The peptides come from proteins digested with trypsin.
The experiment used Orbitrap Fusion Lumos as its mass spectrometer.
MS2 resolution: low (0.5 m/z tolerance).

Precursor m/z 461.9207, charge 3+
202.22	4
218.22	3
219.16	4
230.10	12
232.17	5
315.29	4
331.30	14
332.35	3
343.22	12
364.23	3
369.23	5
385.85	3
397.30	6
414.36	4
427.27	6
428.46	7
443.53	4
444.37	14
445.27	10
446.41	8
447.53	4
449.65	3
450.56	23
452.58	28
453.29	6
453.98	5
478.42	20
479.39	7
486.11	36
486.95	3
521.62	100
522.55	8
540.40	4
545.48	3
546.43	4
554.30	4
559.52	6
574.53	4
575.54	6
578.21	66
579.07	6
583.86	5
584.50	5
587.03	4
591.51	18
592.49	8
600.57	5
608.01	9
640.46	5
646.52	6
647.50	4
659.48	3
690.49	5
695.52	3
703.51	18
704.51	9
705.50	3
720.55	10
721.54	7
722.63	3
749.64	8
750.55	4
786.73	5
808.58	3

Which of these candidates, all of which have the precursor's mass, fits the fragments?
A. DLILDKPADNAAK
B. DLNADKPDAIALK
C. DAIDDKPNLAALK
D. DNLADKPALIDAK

Option: D; peptide: DNLADKPALIDAK. Matches (b and y ions) = 6 for A, 10 for B, 2 for C and 13 for D.

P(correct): 98%
Interpreted peaks:
mz,ion
218.22,y2
230.10,b2
343.22,b3
414.36,b4
486.11,y9^2
521.62,y10^2
559.52,y5
578.21,y11^2